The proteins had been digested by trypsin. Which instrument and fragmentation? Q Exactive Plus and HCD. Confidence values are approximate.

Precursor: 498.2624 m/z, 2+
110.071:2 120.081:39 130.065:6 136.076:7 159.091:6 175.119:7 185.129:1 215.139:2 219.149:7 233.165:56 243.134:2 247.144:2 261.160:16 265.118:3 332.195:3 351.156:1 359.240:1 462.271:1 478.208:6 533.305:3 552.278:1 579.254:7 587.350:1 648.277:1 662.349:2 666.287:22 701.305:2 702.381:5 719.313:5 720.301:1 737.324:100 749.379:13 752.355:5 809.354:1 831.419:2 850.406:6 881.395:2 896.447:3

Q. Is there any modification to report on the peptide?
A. No modification to report.

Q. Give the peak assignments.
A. 120.081 [Imm-F], 749.379 [y7+], 175.119 [y1+], 219.149 [a2+], 533.305 [y5+], 896.447 [y8+], 247.144 [b2+], 662.349 [y6+], 462.271 [y4+]

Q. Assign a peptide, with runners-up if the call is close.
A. VFSEASSLR, probability 0.99